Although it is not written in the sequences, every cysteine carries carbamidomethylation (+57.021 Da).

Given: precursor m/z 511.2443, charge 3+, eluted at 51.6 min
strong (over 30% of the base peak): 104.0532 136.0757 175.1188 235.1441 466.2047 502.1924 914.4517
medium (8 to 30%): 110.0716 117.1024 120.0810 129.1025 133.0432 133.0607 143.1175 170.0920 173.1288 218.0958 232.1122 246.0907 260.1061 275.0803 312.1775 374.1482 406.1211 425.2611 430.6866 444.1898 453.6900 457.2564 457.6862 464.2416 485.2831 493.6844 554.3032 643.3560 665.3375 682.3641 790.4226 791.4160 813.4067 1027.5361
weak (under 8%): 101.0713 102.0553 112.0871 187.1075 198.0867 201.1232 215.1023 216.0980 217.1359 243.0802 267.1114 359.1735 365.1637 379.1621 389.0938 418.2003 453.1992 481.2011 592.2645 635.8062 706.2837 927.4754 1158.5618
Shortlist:
1. VCNMLTMQELHR (very high)
Mods: only the fixed ones
Calculated mass: 1530.7105 Da
Mass error: +0.4 ppm
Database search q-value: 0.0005
Neutral mass: 1530.711 Da
Stretches of unproven order: V1-C2
Assigned peaks: 101.0713: imm Q, 102.0553: imm E, 104.0532: imm M, 110.0716: imm H, 112.0871: imm R-NH3, 133.0432: imm C(cam), 175.1188: y1, 232.1122: a2, 260.1061: b2, 312.1775: y2, 359.1735: internal-NML, 374.1482: b3, 406.1211: internal-CNM, 425.2611: y3, 554.3032: y4, 665.3375: y5-NH3, 682.3641: y5, 813.4067: y6, 914.4517: y7, 1027.5361: y8

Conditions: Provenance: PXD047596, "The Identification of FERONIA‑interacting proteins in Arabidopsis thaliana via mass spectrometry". Species: Arabidopsis thaliana. The digest was prepared with trypsin. Instrument = Q Exactive HF-X; fragmentation = HCD.